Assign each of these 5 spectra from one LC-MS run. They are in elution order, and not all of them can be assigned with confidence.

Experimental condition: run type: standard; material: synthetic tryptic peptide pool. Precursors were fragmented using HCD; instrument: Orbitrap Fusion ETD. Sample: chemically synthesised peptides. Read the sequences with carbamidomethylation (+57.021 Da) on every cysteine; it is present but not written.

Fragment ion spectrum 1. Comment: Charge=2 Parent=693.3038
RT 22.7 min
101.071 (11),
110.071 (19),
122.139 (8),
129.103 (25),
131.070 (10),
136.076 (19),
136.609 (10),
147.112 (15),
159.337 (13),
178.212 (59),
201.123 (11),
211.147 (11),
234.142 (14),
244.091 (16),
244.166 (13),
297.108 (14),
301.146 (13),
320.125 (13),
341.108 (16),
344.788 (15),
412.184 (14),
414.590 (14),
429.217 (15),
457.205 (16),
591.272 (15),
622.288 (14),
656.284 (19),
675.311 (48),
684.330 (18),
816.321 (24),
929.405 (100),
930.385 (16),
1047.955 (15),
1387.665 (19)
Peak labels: 147.112 (y_1) | 234.142 (y_2) | 656.284 (y_6) | 816.321 (y_7) | 929.405 (y_8) | 244.091 (b_3) | 457.205 (b_5) | 129.103 (y_1-H2O) | 320.125 (y_6-NH3++) | 341.108 (b_4-NH3) | 101.071 (a_2) | 136.076 (imm. Y)
Leading candidate: AGDNVICGSYDSK [confident]

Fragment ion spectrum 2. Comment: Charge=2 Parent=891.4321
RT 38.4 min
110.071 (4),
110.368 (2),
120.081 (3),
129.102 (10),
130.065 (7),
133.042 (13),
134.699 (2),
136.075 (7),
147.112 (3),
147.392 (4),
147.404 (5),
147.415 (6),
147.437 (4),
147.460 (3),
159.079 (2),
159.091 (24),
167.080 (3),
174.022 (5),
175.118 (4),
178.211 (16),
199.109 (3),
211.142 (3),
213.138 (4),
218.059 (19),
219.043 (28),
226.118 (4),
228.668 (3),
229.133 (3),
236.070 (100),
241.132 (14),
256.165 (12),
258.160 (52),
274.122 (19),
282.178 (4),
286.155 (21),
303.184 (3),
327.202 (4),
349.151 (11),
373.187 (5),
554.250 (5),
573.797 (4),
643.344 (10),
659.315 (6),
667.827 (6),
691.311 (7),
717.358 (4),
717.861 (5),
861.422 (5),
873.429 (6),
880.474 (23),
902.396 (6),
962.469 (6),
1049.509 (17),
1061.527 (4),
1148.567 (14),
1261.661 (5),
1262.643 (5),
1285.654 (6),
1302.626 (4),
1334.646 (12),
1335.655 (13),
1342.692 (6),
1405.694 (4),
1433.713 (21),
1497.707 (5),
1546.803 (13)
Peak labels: 236.070 (y_2) | 349.151 (y_3) | 902.396 (y_9) | 286.155 (b_2) | 373.187 (b_3) | 880.474 (b_8) | 1334.646 (b_13) | 667.827 (b_13++) | 1433.713 (b_14) | 717.358 (b_14++) | 1546.803 (b_15) | 218.059 (y_2-H2O) | 659.315 (b_13-NH3++) | 258.160 (a_2) | 226.118 (int(PAG)) | 274.122 (int(IC)) | 327.202 (int(NVI)) | 554.250 (int(PAGDNV)) | 110.071 (imm. H) | 133.042 (imm. C(cam)) | 159.091 (imm. W) | 717.861 (b_14++ M+1) | 1335.655 (b_13 M+1)
Leading candidate: WVSSLAVHPAGDNVICG [likely]

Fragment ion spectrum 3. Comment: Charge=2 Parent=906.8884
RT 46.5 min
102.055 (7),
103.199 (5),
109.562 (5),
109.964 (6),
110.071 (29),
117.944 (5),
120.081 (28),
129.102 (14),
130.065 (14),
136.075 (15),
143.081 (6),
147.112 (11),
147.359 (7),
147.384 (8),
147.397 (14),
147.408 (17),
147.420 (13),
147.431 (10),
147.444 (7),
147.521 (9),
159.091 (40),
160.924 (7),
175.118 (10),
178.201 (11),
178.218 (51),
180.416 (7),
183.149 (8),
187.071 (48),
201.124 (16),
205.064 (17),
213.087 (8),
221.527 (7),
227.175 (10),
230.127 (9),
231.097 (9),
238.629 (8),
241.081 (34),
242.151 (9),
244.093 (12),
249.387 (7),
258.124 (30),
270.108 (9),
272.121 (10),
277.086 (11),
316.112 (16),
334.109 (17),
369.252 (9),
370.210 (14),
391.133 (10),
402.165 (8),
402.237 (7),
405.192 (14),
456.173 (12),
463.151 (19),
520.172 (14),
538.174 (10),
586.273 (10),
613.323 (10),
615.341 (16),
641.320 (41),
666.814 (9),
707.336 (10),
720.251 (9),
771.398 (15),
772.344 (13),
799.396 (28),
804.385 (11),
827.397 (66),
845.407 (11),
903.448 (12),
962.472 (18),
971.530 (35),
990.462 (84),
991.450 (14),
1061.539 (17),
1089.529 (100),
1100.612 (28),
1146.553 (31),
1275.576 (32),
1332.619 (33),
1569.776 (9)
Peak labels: 258.124 (b_2) | 405.192 (b_3) | 641.320 (b_5) | 827.397 (b_6) | 990.462 (b_7) | 1089.529 (b_8) | 1146.553 (b_9) | 1332.619 (b_11) | 666.814 (b_11++) | 187.071 (y_2-H2O) | 316.112 (y_3-H2O) | 463.151 (y_4-H2O) | 520.172 (y_5-H2O) | 230.127 (a_2) | 613.323 (a_5) | 799.396 (a_6) | 962.472 (a_7) | 1061.539 (a_8) | 205.064 (int(GM[+15.9949])) | 244.093 (int(GEG)) | 277.086 (int(M[+15.9949]E)) | 334.109 (int(EGM[+15.9949])) | 391.133 (int(GEGM[+15.9949])) | 586.273 (int(VHWY)) | 102.055 (imm. E) | 110.071 (imm. H) | 120.081 (imm. F) | 136.075 (imm. Y) | 159.091 (imm. W) | 991.450 (b_7 M+1)
Leading candidate: WAFVHWYVGEGM[+15.9949]EEG [confident]

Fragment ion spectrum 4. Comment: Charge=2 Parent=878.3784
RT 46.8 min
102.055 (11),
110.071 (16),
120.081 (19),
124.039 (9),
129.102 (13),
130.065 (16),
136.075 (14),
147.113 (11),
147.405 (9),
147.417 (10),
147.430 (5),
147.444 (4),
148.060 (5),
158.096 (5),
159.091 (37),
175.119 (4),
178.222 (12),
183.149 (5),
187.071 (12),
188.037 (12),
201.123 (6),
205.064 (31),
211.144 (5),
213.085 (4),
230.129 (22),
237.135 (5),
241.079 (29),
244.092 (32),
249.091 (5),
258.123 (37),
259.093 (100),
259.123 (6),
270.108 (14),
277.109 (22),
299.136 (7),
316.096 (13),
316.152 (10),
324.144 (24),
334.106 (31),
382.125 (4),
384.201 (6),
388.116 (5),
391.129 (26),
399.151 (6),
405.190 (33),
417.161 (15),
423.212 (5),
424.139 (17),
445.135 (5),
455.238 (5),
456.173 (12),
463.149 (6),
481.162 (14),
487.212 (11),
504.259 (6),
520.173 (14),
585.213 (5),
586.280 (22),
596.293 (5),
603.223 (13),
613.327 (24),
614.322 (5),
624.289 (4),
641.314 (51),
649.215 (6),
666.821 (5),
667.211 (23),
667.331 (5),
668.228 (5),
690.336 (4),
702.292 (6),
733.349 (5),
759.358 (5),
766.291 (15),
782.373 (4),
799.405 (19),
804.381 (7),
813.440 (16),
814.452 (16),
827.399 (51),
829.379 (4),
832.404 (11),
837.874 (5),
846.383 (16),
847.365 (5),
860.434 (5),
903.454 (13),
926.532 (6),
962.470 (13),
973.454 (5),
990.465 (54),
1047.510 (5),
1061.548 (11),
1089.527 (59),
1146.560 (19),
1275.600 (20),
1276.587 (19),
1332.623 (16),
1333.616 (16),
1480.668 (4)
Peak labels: 148.060 (y_1) | 277.109 (y_2) | 424.139 (y_3) | 481.162 (y_4) | 667.211 (y_6) | 766.291 (y_7) | 258.123 (b_2) | 405.190 (b_3) | 504.259 (b_4) | 641.314 (b_5) | 827.399 (b_6) | 990.465 (b_7) | 1089.527 (b_8) | 1146.560 (b_9) | 1275.600 (b_10) | 1332.623 (b_11) | 666.821 (b_11++) | 259.093 (y_2-H2O) | 417.161 (y_4-CH4SO) | 463.149 (y_4-H2O) | 603.223 (y_6-CH4SO) | 649.215 (y_6-H2O) | 702.292 (y_7-CH4SO) | 230.129 (a_2) | 613.327 (a_5) | 799.405 (a_6) | 962.470 (a_7) | 1061.548 (a_8) | 846.383 (precursor-CH4SO++) | 187.071 (int(GE)) | 205.064 (int(GM[+15.9949])) | 237.135 (int(VH)) | 244.092 (int(GEG)) | 316.096 (int(EGM[+15.9949]-H2O)) | 324.144 (int(HW)) | 334.106 (int(EGM[+15.9949])) | 384.201 (int(FVH)) | 391.129 (int(GEGM[+15.9949])) | 423.212 (int(VHW)) | 455.238 (int(AFVH)) | 487.212 (int(HWY)) | 586.280 (int(VHWY)) | 102.055 (imm. E) | 110.071 (imm. H) | 120.081 (imm. F) | 136.075 (imm. Y) | 159.091 (imm. W) | 259.123 (b_2 M+1) | 614.322 (a_5 M+1) | 667.331 (b_11++ M+1) | 1276.587 (b_10 M+1) | 1333.616 (b_11 M+1)
Leading candidate: WAFVHWYVGEGM[+15.9949]EE [confident]

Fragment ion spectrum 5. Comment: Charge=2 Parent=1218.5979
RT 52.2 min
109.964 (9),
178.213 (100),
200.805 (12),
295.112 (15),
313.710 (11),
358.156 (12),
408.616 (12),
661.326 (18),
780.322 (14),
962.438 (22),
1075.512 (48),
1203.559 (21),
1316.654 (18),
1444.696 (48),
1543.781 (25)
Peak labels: 661.326 (y_6) | 962.438 (y_8) | 1075.512 (y_9) | 1203.559 (y_10) | 1316.654 (y_11) | 1444.696 (y_12) | 1543.781 (y_13) | 295.112 (b_2) | 780.322 (b_6) | 358.156 (int(LED))
Leading candidate: MYLEDQIVQLQLWDTAGQER [probable]